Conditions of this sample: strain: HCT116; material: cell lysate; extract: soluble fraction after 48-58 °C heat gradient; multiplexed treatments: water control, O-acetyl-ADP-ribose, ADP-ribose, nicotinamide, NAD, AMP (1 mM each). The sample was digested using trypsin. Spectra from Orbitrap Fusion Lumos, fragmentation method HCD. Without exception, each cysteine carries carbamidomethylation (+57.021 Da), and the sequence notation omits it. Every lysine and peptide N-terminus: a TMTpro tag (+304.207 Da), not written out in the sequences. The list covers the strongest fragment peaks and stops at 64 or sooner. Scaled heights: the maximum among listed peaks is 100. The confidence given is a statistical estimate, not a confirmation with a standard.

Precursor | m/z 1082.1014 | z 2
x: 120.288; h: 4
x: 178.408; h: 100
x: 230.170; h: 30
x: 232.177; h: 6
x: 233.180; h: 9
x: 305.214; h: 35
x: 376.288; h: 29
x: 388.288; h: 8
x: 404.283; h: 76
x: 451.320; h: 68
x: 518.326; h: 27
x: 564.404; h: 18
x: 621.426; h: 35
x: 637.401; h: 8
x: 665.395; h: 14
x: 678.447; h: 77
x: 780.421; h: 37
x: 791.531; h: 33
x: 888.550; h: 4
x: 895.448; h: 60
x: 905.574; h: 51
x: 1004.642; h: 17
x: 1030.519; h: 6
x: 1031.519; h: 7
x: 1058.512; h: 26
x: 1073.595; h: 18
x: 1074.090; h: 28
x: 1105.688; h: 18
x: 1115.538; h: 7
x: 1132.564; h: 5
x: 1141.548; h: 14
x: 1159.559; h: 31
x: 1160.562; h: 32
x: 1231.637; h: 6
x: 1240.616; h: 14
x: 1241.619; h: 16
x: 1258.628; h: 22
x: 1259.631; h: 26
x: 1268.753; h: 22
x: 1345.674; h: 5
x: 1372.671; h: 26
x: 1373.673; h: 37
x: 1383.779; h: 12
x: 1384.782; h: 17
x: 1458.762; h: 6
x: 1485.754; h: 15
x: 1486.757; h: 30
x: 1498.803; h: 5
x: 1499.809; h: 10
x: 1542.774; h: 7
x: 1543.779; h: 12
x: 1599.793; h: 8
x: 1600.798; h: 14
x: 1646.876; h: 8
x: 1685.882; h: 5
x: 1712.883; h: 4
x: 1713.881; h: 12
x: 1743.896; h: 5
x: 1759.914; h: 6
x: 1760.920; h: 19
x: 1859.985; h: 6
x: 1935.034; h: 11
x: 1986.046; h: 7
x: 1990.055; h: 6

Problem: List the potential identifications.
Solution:
1) VNFDDYTVNLGGLK, 99%

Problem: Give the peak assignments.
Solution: 451.32 = y1; 564.40 = y2; 621.43 = y3; 678.45 = y4; 791.53 = y5; 905.57 = y6; 1004.64 = y7; 1105.69 = y8; 1268.75 = y9; 1383.78 = y10; 1498.80 = y11; 1759.91 = y13; 404.28 = b1; 518.33 = b2; 665.40 = b3; 780.42 = b4; 895.45 = b5; 1058.51 = b6; 1159.56 = b7; 1258.63 = b8; 1372.67 = b9; 1485.75 = b10; 1542.77 = b11; 1599.79 = b12; 1712.88 = b13; 888.55 = y6-NH3; 1141.55 = b7-H2O; 1240.62 = b8-H2O; 376.29 = a1; 637.40 = a3; 1030.52 = a6; 1073.60 = p-NH3^2; 305.21 = intact tag; 1031.52 = a6 isotope; 1074.09 = p-NH3^2 isotope; 1160.56 = b7 isotope; 1241.62 = b8-H2O isotope; 1259.63 = b8 isotope; 1373.67 = b9 isotope; 1384.78 = y10 isotope; 1543.78 = b11 isotope; 1600.80 = b12 isotope

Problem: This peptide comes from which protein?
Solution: Glutamine--fructose-6-phosphate aminotransferase [isomerizing] 1 (GFPT1, Q06210), residues 362 to 375.

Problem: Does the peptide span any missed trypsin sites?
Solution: Missed sites: 0.

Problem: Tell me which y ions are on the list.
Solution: y1, y2, y3, y4, y5, y6, y7, y8, y9, y10, y11 and y13.